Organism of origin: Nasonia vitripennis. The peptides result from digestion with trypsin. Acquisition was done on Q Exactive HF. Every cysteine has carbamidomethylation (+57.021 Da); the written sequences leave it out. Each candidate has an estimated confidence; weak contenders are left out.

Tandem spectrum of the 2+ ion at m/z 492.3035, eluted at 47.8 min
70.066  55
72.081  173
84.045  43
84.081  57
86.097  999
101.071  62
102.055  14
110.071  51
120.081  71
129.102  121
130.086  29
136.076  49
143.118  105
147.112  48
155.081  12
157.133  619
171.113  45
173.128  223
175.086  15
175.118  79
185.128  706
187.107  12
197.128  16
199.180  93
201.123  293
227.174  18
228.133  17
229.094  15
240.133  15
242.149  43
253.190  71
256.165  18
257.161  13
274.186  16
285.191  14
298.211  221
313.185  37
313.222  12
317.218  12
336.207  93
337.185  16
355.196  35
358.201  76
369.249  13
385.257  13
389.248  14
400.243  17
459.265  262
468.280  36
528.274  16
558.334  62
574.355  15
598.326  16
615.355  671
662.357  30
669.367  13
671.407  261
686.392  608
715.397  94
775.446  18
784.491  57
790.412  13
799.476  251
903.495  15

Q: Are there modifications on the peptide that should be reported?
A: Modifications to report: none.

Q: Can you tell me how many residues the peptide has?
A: Its length is 10 residues.

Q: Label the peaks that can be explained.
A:
175.12  y1+
274.19  y2+
459.27  y4+
558.33  y5+
615.36  y6+
686.39  y7+
799.48  y8+
400.24  y8++
185.13  b2+
298.21  b3+
369.25  b4+
257.16  y2-NH3+
598.33  y6-NH3+
669.37  y7-NH3+
157.13  a2+
199.18  int(LL-CO)
227.17  int(LL)
228.13  int(QV)
242.15  int(LAG)
72.08  imm V
84.05  imm Q-NH3
86.10  imm L/I
101.07  imm Q

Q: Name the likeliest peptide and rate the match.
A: ALLAGVGQVR
ID confidence: very high, 99%
Other contenders: none
Probably mixed in: TVIPGTVIGK (2+), giving y1+ 147.11, b2+ 201.12, y3+ 317.22, b5+ 468.28, y6+ 574.36, y7+ 671.41, y8+ 784.49